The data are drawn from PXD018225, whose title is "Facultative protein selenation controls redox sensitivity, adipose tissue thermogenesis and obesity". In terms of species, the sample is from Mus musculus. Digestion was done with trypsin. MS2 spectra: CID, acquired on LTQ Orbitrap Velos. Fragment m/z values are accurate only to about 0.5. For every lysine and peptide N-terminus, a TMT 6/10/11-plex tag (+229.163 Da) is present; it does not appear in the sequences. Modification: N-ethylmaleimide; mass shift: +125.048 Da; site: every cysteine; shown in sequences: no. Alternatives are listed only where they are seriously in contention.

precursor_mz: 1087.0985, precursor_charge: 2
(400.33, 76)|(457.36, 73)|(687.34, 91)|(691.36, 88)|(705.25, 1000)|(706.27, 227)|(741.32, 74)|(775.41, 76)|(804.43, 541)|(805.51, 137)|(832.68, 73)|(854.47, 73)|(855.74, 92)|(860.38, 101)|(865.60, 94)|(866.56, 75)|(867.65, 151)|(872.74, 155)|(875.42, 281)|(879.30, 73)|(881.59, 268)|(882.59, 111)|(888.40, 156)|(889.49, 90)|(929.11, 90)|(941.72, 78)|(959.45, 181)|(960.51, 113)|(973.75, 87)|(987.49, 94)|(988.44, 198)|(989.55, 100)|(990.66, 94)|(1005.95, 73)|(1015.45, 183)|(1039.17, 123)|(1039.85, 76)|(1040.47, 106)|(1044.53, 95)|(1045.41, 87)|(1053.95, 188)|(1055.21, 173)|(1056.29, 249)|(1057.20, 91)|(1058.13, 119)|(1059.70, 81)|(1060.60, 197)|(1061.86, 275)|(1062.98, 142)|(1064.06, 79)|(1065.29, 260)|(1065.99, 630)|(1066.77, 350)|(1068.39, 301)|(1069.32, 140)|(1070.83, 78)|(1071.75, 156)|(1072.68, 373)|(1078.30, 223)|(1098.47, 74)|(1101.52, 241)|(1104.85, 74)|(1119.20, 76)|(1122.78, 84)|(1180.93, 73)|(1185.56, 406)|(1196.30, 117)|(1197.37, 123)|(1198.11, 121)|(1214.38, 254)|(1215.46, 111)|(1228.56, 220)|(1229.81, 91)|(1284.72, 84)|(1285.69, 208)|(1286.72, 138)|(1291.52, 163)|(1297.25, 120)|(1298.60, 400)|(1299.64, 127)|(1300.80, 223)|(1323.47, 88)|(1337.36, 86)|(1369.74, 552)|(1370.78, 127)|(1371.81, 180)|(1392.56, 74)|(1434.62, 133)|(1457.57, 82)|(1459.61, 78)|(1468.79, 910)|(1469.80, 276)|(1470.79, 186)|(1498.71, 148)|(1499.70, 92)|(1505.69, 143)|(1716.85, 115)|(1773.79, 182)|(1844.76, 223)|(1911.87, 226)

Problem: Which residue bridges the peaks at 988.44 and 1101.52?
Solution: The distance between the peaks is 113.08, which fits the residue mass of leucine or isoleucine (L/I), 113.08.

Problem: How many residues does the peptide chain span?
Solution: Peptide length = 20 residues.

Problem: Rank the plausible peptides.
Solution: VAGPNGYAILLAVPGSSDSR
Confidence: very strong

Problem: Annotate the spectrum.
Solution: 400.33 (b2); 457.36 (b3); 687.34 (y7-H2O); 705.25 (y7); 706.27 (y7 iso1); 804.43 (y8); 805.51 (y8 iso1); 860.38 (a7); 875.42 (y9); 888.40 (b7); 889.49 (b7 iso1); 959.45 (b8); 960.51 (b8 iso1); 988.44 (y10); 989.55 (y10 iso1); 1044.53 (a9); 1072.68 (b9); 1078.30 (precursor-H2O^2); 1101.52 (y11); 1185.56 (b10); 1214.38 (y12); 1215.46 (y12 iso1); 1285.69 (y13); 1286.72 (y13 iso1); 1298.60 (b11); 1299.64 (b11 iso1); 1369.74 (b12); 1370.78 (b12 iso1); 1468.79 (b13); 1469.80 (b13 iso1); 1505.69 (y15); 1716.85 (y17); 1773.79 (y18); 1844.76 (y19); 1911.87 (b18)

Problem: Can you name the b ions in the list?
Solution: b2, b3, b7, b8, b9, b10, b11, b12, b13 and b18.

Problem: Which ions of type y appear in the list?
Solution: y7, y8, y9, y10, y11, y12, y13, y15, y17, y18 and y19.